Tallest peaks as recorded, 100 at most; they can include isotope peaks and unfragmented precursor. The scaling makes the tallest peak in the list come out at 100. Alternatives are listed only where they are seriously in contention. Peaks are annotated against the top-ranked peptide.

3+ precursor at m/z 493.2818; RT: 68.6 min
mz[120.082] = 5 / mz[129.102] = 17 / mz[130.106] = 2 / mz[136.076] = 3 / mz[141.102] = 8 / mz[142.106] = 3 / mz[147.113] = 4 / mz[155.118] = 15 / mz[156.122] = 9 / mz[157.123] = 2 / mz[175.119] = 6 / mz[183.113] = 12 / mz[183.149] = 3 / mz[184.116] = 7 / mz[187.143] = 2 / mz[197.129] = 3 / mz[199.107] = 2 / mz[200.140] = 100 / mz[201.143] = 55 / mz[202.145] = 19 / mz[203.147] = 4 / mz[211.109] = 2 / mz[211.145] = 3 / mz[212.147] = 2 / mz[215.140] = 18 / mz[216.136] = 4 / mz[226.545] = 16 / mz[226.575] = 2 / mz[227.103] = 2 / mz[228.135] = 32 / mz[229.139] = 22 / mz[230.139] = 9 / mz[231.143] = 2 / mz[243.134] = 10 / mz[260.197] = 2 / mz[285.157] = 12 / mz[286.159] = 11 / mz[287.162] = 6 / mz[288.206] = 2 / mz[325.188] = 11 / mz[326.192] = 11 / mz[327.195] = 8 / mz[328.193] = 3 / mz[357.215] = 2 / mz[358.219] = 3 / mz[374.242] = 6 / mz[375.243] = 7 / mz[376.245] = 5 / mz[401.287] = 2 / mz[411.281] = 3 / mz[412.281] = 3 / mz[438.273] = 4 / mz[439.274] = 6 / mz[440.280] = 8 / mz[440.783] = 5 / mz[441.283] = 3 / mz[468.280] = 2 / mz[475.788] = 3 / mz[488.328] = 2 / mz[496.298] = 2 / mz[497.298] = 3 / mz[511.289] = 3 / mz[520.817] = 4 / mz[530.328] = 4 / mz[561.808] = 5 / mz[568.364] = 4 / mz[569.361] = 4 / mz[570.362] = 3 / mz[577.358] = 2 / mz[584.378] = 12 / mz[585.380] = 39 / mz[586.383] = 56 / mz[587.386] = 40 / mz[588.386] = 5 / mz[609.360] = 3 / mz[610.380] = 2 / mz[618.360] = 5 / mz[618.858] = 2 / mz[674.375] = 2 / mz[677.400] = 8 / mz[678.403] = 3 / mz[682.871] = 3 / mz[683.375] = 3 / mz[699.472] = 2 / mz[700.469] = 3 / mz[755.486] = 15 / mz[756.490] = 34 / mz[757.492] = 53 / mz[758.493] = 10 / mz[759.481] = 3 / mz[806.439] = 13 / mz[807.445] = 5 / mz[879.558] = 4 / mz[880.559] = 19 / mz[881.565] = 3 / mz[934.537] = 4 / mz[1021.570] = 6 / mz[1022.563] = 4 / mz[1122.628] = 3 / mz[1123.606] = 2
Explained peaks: 215.140: a(2)+ | 806.439: y(6)+ | 243.134: b(2)+ | 677.400: y(5)+ | 1021.570: y(8)+ | 175.119: y(1)+ | 618.360: y(10)++ | 807.445: y(6)+ isotope | 120.082: imm. F | 561.808: y(9)++ | 934.537: y(7)+ | 530.328: y(4)+ | 682.871: y(11)++ | 511.289: y(8)++ | 328.193: b(6)-NH3++ | 1122.628: y(9)+ | 683.375: y(11)++ isotope | 678.403: y(5)+ isotope | 609.360: y(10)-H2O++ | 618.858: y(10)++ isotope | 674.375: y(11)-NH3++ | 288.206: y(2)+ | 401.287: y(3)+
Plausible peptides:
- IELTSKEFEILR (confidence 99%)
PTMs: none
Formula: C67H112N16O21
Monoisotopic mass: 1476.8188 Da
Intensity explained: 13%
Cleavages seen: 11 of 11
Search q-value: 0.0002
Protein match: Response regulator with CheY-like receiver domain and winged-helix DNA-binding domain (Ferpe_1799, H9UEA9)
Location: 147-158
Protein's organism: Fervidobacterium pennivorans
Neutral mass: 1476.824 Da
Order not shown by the fragments: none

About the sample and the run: Taxon: Fervidobacterium pennivorans DSM 9078. Sample details: strain: DSM 9078; genome: CP003260. The proteins underwent trypsin digestion. The instrument in this experiment was Orbitrap Exploris 480.